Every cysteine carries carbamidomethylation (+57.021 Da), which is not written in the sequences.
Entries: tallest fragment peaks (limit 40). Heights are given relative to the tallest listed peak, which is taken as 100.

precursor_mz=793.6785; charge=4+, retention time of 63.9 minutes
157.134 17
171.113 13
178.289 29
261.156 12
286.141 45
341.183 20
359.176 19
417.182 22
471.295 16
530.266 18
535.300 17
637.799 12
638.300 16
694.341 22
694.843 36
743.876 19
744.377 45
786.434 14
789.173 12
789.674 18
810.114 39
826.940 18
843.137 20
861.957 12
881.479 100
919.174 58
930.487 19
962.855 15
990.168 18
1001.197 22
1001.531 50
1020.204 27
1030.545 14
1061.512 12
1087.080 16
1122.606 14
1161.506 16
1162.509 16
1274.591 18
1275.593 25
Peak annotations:
261.156  y2 +NK
471.295  y4 +PI
861.957  y15^2
930.487  y16^2 +H
1030.545  y18^2 +SL
1087.080  y19^2 +I
1122.606  y20^2 +A
786.434  y21^3 +L
810.114  y22^3 +A
843.137  y23^3 +V
881.479  y24^3 +D
919.174  y25^3 +I
962.855  y26^3 +M
1001.197  y27^3 +D
1020.204  y28^3 +G
171.113  b2 +LG
286.141  b3 +D
417.182  b4 +M
530.266  b5 +I
789.173  prec-18^4
1001.531  y27^3 M+1
Top candidate: LGDMIDVALAISLHAPNDEIRDEIVPINK
Estimated confidence: almost certain, 99%
Modifications: none; Precursor error: +6.4 ppm; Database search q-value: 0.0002; Protein: Dual-specificity RNA methyltransferase RlmN (rlmN, Q8XAA4); Species: Escherichia coli; Precursor neutral mass: 3170.685 Da; Residues whose order the peaks leave open: S12-L13, A15-V25, P26-I27, N28-K29

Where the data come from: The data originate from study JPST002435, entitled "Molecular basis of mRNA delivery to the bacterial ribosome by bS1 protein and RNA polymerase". Sample species: Escherichia coli. Protease used: trypsin. Measured on Orbitrap Fusion Lumos (HCD).